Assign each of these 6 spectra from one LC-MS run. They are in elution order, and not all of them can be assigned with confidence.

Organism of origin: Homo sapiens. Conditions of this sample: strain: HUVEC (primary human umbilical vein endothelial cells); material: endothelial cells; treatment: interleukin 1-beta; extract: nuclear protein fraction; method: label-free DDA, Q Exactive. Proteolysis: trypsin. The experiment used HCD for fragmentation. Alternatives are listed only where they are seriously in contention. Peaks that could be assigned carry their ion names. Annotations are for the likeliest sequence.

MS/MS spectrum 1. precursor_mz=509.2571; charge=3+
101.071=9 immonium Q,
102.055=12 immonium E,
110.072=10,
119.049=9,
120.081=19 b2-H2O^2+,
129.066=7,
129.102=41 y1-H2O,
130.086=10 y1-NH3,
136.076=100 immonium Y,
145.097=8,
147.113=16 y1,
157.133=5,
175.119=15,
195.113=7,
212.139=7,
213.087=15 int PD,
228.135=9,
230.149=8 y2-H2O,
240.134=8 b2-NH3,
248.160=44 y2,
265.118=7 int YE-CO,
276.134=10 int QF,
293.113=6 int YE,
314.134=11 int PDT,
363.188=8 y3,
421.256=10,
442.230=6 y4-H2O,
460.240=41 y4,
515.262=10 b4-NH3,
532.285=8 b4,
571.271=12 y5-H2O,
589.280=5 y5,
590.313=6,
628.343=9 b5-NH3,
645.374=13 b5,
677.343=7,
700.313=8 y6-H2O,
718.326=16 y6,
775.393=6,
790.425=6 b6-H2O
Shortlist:
1) KQFQLYEEPDTK: 99%
Intensity explained: 81% | Source protein: A-kinase anchor protein 8 (AKAP8, O43823) | Order taken from the database: K1-Q4

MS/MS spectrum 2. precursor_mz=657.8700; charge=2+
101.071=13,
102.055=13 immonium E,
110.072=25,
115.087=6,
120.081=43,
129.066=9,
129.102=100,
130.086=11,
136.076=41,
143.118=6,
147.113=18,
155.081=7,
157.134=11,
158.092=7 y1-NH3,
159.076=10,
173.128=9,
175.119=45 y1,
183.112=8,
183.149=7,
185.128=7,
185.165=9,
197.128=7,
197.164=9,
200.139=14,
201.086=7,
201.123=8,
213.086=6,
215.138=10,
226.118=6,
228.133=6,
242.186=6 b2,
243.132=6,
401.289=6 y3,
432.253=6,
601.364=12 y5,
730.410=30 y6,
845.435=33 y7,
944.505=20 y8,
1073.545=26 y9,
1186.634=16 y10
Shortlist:
1) KLEVN[+0.9840]EAELLR: 99%
Intensity explained: 33% | Source protein: Caveolae-associated protein 1 (CAVIN1, Q6NZI2) | Order taken from the database: A7-E8

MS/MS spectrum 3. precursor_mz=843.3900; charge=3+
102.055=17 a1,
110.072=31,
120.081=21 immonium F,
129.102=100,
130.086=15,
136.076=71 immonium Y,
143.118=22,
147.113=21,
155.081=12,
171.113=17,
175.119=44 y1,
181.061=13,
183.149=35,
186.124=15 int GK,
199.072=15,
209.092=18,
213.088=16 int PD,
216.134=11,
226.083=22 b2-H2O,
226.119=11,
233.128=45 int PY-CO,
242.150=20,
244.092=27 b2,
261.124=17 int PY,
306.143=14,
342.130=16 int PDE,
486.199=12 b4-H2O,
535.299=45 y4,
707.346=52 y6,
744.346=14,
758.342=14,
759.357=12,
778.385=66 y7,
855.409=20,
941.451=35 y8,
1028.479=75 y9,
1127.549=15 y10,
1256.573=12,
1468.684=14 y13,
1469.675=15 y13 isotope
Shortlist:
1) ENPYANAGKNPDEVSYAGDNFVR at M+1: 90%
Intensity explained: 60% | Source protein: Pre-mRNA-splicing factor SLU7 (SLU7, O95391) | Order taken from the database: E1-N2, P3-N10, P11-E13, G18-D19, N20-V22

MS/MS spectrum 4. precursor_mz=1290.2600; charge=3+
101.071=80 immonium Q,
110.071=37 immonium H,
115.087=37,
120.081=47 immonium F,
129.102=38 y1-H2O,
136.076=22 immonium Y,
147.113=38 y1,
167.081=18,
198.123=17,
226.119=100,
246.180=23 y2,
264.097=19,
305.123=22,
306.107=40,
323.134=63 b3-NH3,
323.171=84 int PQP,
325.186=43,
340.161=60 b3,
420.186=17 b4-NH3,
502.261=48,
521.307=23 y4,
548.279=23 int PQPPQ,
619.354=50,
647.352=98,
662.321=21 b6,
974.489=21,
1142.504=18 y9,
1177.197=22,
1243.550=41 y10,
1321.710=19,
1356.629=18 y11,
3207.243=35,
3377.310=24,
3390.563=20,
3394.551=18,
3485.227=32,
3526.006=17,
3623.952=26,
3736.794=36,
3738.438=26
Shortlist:
1) NPQPPQPQ[+0.9840]VPETPWADEGGSVYHLTDEDFDQFVK: 35%
2) NPQPPQPQVPETPWADEGGSVYHLTDEDFDQFVK at M+1: 20%
The 1 Da shift has two readings: isotope or deamidation.

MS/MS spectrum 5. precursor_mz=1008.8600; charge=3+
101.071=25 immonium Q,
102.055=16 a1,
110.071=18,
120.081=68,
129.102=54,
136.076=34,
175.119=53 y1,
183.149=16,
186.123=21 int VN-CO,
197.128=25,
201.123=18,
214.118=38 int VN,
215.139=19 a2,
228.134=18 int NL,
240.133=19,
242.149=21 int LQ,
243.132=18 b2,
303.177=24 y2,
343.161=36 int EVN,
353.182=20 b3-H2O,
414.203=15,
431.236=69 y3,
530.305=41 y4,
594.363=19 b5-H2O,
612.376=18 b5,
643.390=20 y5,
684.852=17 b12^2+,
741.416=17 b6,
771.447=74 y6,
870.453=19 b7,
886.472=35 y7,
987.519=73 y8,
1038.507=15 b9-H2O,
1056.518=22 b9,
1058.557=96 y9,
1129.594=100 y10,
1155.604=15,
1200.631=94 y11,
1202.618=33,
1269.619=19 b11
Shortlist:
1) ELQKLEEGEVNVLDNLAAATDQLVQQR at M+1: 85%
Intensity explained: 77% | Source protein: E3 ubiquitin-protein ligase TRIM22 (TRIM22, Q8IYM9) | Order taken from the database: E1-L2, Q3-L5, G8-E9, V10-N11, L13-L16

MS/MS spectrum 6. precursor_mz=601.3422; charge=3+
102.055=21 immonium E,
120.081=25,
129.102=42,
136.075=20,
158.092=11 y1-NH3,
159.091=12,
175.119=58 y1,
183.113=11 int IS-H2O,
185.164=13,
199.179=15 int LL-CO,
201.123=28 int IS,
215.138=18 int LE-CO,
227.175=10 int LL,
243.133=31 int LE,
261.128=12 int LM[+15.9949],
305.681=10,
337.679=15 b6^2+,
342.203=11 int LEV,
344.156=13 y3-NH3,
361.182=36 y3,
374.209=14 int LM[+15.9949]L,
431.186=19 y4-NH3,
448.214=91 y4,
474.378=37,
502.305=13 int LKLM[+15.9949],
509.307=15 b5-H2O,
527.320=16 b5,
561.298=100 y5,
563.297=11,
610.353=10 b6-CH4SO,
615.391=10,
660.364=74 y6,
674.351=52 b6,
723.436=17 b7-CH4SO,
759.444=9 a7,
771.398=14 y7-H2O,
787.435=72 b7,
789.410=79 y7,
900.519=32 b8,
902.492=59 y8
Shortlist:
1) DGLKLM[+15.9949]LLLEVISGER: 99%
Intensity explained: 84% | Order taken from the database: D1-L5, G14-E15